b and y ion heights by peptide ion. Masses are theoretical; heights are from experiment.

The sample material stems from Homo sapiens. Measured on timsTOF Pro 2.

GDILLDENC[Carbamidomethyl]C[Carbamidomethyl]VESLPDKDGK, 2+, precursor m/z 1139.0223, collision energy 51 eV
399.22 66 b4
512.31 999 b5
562.28 766 y5
627.33 839 b6
659.34 379 y6
756.38 817 b7
859.45 496 y8
870.42 759 b8

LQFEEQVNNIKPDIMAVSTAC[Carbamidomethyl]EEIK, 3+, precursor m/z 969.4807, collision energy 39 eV
242.15 966 b2
389.22 66 b3
518.26 460 b4
518.28 677 y4
647.30 762 b5
678.31 696 y5
749.35 355 y6
775.36 683 b6
782.37 342 y14++
846.42 322 y15++
850.40 289 y7
874.43 460 b7
900.45 657 b15++
902.96 513 y16++
935.97 480 b16++
937.43 749 y8
959.98 650 y17++
988.47 565 b8
1017.01 513 y18++
1029.02 611 b18++
1036.50 434 y9
1066.54 598 y19++
1079.55 519 b19++
1102.52 355 b9
1107.54 401 y10
1115.06 802 b20++
1130.57 493 y20++
1195.08 926 b21++
1195.09 440 y21++
1215.60 283 b10
1238.58 999 y11
1259.60 440 b22++
1259.61 519 y22++
1333.15 631 y23++
1563.74 414 y14

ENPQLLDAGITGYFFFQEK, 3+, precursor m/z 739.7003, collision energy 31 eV
469.20 457 b4
582.29 439 b5
698.35 283 y5
761.86 927 y13++
818.41 66 y14++
874.95 476 y15++
938.46 662 b9
938.98 746 y16++
987.50 999 y17++

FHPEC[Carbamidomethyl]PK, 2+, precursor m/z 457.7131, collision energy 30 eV
285.13 999 b2
382.19 335 b3
404.20 784 y3
511.23 161 b4
533.24 508 y4
630.29 526 y5
767.35 843 y6

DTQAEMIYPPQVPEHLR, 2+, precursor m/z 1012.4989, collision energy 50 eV
345.14 173 b3
416.18 270 b4
425.26 231 y3
545.22 999 b5
651.36 487 y5
676.26 490 b6
750.43 444 y6
789.34 436 b7
878.48 303 y7
952.41 162 b8
975.54 296 y8
1072.59 851 y9
1235.65 285 y10
1348.74 270 y11
1373.64 177 b12
1479.78 90 y12
1608.82 206 y13

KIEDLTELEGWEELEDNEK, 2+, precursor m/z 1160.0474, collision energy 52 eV
371.23 999 b3
390.20 738 y3
486.26 714 b4
599.34 896 b5
634.27 809 y5
700.39 690 b6
747.35 436 y6
829.43 690 b7
876.39 619 y7
942.51 840 b8
1005.44 674 y8
1248.54 634 y10
1314.66 349 b11
1490.66 151 y12

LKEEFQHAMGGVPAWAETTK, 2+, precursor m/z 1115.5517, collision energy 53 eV
349.21 540 y3
478.25 999 y4
549.29 467 y5
903.46 427 y8
912.46 370 b7
983.49 354 b8
1114.54 427 b9
1116.57 854 y11
1171.56 564 b10
1247.61 218 y12

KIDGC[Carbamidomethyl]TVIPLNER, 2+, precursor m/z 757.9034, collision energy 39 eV
304.16 711 y2
357.21 576 b3
418.20 630 y3
574.27 456 b5
628.34 999 y5
675.31 391 b6
741.43 586 y6
840.49 527 y7
887.47 299 b8
941.54 461 y8
1097.60 440 b10
1101.57 527 y9
1158.59 310 y10
1273.62 320 y11
1386.70 348 y12

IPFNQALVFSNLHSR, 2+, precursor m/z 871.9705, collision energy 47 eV
399.21 715 y3
472.26 762 b4
512.29 458 y4
600.31 426 b5
626.34 615 y5
671.35 468 b6
713.37 999 y6
784.44 389 b7
860.44 358 y7
959.51 599 y8
1072.59 562 y9
1143.63 363 y10
1271.69 536 y11